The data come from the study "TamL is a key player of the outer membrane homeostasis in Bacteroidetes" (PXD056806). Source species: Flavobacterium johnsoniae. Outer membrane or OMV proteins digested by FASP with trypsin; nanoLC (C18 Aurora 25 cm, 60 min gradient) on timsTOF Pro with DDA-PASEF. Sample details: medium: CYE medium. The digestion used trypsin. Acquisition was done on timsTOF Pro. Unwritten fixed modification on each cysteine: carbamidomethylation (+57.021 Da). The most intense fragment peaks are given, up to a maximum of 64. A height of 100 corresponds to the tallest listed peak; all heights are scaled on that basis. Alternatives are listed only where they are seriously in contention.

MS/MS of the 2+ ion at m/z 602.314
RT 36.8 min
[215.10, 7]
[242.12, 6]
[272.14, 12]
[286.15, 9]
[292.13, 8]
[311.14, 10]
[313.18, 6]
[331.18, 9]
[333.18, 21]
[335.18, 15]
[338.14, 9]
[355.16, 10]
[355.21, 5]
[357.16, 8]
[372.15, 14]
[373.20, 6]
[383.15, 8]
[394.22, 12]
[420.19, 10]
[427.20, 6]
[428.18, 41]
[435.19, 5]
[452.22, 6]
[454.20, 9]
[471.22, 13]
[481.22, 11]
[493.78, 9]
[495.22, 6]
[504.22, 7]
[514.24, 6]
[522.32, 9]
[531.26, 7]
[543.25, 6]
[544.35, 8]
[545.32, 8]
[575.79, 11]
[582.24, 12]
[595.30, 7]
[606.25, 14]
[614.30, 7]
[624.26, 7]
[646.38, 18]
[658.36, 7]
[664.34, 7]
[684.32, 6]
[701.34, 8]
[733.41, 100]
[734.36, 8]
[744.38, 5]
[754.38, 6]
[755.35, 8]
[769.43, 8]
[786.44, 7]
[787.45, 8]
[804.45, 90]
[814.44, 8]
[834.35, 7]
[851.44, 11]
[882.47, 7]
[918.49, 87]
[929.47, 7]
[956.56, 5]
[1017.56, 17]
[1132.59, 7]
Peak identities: [(333.18, "y3"), (545.32, "y5"), (646.38, "y6"), (733.41, "y7"), (804.45, "y8"), (918.49, "y9"), (1017.56, "y10"), (1132.59, "y11"), (471.22, "b5"), (786.44, "y8-H2O"), (394.22, "y8-NH3^2"), (383.15, "b4-NH3"), (754.38, "b8-H2O"), (755.35, "b8-NH3"), (215.10, "DV internal")]
Proposed peptides:
- ADVNASTLVDAK 99%
PTMs: none | Chemical formula: C50H86N14O20 | Calculated monoisotopic mass: 1202.6143 Da | Explained intensity: 49%